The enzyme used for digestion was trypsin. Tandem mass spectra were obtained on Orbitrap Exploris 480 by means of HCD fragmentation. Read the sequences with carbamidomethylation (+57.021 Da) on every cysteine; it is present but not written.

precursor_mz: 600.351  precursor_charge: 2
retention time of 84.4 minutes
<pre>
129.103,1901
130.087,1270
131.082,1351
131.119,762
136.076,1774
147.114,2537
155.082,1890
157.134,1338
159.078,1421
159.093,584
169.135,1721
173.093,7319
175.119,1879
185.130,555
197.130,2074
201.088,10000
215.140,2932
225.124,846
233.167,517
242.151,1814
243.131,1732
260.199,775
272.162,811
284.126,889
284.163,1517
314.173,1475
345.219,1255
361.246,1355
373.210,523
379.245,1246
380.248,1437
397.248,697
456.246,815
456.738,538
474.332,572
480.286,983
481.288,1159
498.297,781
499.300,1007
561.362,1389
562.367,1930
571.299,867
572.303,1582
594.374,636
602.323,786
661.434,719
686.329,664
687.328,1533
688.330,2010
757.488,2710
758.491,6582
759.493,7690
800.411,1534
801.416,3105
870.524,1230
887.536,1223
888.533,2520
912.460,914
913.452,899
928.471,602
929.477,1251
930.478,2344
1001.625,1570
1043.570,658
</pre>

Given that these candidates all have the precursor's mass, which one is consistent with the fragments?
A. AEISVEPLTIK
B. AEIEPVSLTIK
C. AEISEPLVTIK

Choice B (AEIEPVSLTIK). Match counts for b and y ions: 6 for A, 9 for B and 5 for C.

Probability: 99%
Labelled peaks: 129.103 [y1-H2O]; 130.087 [y1-NH3]; 147.114 [y1]; 173.093 [a2]; 201.088 [b2]; 260.199 [y2]; 284.163 [int(PVS)]; 314.173 [b3]; 361.246 [y3]; 379.245 [y7^2]; 397.248 [int(PVSL)]; 474.332 [y4]; 498.297 [int(PVSLT)]; 561.362 [y5]; 757.488 [y7]